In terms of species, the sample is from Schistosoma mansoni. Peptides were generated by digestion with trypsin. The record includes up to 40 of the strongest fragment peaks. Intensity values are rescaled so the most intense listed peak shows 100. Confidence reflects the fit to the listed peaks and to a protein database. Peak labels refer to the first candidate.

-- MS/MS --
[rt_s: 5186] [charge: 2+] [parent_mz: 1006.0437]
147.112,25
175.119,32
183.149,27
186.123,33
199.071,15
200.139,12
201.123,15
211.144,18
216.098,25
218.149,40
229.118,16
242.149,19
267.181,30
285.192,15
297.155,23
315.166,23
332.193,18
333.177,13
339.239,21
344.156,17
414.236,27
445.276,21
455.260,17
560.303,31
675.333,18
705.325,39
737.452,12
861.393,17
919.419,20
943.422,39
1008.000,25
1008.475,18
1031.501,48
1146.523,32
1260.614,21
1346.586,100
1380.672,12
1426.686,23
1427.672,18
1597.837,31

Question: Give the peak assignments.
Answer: 147.112 = y1+ +K, 218.149 = y2+ +A, 332.193 = y3+ +N, 445.276 = y4+ +L, 560.303 = y5+ +D, 675.333 = y6+ +N[Deamidated], 861.393 = y8+ +GE, 1031.501 = y10+ +GL, 1146.523 = y11+ +D, 1597.837 = y15+, 186.123 = b2+ +GK, 285.192 = b3+ +V, 414.236 = b4+ +E, 200.139 = y2-H2O+, 201.123 = y2-NH3+, 315.166 = y3-NH3+, 267.181 = b3-H2O+, 183.149 = internal-PL-CO, 211.144 = internal-PL, 229.118 = internal-VE, 339.239 = internal-PLK

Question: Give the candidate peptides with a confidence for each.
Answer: GKVEPLKLDGLGEN[Deamidated]DLNAK
Match confidence: 98%

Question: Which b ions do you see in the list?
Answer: b2, b3 and b4.

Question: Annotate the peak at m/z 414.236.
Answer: The peak at m/z 414.236 belongs to b4+, i.e. the first 4 residues (GKVE), charge 1+.

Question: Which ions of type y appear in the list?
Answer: y1, y2, y3, y4, y5, y6, y8, y10, y11 and y15.

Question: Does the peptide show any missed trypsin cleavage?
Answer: 2 missed: after K2 and K7.